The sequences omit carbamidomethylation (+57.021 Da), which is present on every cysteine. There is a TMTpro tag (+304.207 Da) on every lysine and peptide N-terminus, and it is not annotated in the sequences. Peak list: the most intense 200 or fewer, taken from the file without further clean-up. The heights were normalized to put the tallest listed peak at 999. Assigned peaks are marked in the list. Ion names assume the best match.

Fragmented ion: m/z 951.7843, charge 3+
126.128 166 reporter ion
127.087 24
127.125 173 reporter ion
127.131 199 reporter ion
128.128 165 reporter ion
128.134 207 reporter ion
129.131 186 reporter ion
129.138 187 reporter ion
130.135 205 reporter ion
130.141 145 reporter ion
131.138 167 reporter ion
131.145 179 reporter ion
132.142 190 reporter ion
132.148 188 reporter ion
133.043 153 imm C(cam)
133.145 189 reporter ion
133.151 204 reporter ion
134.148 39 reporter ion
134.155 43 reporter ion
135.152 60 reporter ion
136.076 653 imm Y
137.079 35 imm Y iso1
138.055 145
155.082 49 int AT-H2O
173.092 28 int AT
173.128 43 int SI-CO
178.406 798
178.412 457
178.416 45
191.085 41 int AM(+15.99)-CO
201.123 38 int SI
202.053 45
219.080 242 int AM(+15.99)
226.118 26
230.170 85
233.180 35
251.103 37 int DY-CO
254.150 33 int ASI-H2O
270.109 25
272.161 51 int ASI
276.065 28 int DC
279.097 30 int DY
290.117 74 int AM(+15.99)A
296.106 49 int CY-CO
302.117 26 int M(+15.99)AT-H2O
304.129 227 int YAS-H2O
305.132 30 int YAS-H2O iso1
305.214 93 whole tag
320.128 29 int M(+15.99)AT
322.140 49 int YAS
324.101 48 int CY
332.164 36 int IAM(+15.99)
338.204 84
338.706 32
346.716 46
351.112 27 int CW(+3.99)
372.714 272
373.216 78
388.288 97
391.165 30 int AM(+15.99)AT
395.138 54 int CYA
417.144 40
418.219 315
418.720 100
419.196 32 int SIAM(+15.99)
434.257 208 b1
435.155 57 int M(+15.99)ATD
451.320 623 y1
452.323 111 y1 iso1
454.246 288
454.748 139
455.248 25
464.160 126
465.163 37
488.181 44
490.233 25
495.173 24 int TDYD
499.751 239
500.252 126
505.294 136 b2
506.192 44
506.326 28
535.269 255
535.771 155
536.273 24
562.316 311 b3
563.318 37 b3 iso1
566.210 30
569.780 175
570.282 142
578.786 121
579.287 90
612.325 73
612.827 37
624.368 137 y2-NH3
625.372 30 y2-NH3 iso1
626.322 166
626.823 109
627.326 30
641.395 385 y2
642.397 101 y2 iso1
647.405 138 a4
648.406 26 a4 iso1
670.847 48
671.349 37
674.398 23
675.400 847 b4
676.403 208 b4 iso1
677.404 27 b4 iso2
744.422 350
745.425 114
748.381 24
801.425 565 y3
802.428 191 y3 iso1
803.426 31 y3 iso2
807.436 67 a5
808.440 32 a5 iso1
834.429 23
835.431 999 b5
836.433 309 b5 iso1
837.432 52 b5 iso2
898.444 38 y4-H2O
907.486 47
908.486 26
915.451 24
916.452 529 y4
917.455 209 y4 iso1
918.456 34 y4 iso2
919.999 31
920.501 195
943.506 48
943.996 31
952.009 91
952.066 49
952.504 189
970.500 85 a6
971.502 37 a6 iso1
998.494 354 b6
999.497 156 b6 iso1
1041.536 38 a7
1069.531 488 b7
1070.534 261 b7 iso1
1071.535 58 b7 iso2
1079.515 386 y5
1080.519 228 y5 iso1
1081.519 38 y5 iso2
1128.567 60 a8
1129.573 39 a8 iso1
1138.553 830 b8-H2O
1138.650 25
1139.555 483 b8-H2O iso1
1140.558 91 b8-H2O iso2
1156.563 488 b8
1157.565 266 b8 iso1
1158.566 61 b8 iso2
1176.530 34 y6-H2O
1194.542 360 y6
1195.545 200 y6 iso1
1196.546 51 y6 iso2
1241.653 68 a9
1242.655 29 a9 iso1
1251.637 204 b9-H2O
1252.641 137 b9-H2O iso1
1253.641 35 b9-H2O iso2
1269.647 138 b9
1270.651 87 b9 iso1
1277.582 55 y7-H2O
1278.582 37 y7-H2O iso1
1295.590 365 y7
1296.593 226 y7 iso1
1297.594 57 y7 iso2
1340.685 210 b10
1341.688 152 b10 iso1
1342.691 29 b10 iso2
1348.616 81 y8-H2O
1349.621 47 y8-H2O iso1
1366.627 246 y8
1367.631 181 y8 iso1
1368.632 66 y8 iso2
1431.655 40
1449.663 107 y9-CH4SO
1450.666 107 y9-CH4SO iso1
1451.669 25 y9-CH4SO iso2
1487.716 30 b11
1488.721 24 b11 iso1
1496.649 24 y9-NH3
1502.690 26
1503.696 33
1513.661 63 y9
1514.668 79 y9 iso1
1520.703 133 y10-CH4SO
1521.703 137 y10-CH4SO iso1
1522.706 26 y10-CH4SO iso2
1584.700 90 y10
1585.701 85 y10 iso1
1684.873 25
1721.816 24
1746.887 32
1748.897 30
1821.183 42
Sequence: EAGICYASIAM(+15.99)ATDYDCW(+3.99)K
Reliability: 90%
Runners-up: none
Error: -0.2 ppm | Intensity explained: 74% | Backbone bonds with an ion: 18 of 18 | Taxon: Homo sapiens

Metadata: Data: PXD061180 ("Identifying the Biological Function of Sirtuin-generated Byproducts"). The sample was taken from Homo sapiens. Sample details: strain: HCT116; material: cell lysate; extract: soluble fraction after 48-58 °C heat gradient; multiplexed treatments: water control, O-acetyl-ADP-ribose, ADP-ribose, nicotinamide, NAD, AMP (1 mM each). Peptides were generated by digestion with trypsin. Data were collected with HCD fragmentation on Orbitrap Fusion Lumos.